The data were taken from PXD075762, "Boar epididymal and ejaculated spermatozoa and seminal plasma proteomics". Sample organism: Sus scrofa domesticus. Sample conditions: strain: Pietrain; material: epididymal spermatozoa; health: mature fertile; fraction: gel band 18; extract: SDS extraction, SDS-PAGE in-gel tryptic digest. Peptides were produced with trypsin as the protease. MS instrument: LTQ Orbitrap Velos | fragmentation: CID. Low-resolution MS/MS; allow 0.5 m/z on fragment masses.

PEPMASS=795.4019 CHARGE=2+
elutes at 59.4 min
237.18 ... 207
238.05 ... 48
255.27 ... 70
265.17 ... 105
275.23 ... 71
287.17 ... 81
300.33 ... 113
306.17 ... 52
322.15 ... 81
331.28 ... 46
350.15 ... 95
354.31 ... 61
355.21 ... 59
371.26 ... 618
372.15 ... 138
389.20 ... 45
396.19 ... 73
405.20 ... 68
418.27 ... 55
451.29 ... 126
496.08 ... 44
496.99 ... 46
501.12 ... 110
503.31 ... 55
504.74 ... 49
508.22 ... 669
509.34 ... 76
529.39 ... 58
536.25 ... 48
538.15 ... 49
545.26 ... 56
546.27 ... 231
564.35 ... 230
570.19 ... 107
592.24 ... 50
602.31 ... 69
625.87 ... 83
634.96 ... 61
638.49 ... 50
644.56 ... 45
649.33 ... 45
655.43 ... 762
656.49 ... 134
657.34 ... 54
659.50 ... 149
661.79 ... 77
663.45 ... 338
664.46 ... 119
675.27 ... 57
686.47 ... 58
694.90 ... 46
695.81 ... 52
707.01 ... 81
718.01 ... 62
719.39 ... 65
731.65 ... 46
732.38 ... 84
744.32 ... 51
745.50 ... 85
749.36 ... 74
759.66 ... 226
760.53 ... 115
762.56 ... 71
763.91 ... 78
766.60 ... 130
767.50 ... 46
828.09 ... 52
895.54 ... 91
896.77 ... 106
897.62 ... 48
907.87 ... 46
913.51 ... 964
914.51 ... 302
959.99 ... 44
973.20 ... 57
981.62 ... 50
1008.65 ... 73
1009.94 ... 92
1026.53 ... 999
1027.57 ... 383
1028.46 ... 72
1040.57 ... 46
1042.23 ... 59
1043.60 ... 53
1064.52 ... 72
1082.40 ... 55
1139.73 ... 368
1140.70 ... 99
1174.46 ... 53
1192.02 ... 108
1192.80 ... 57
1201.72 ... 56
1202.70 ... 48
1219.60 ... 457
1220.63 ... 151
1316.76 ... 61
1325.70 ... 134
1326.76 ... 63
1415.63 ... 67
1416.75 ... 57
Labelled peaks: 371.26 [y3 +PVR], 508.22 [y4 +H], 655.43 [y5 +F], 913.51 [y7 +EE], 1026.53 [y8 +L], 1139.73 [y9 +I], 634.96 [y10 2+ +E], 1325.70 [y11 +G], 663.45 [y11 2+], 265.17 [b2 +TY], 322.15 [b3 +G], 451.29 [b4 +E], 564.35 [b5 +I], 1219.60 [b10], 1316.76 [b11 +P], 1415.63 [b12 +V], 354.31 [y3-NH3], 895.54 [y7-H2O], 1008.65 [y8-H2O], 625.87 [y10-H2O 2+], 546.27 [b5-H2O], 1064.52 [b9-H2O], 237.18 [a2], 536.25 [a5], 372.15 [y3 M+1], 509.34 [y4 M+1], 656.49 [y5 M+1], 914.51 [y7 M+1], 1027.57 [y8 M+1], 1140.70 [y9 M+1], 1220.63 [b10 M+1], 1326.76 [y11 M+1], 1416.75 [b12 M+1]
Suggested sequence: TYGEILEEFHPVR (high)
Mass error: +0.4 ppm
Cleavages seen: 10 of 12
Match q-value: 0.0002
From protein: NADH dehydrogenase [ubiquinone] 1 subunit C2 (NDUFC2, A0A4X1UCN9)
Species: Sus scrofa
Measured neutral mass: 1588.789 Da
Residues whose order the peaks leave open: T1-Y2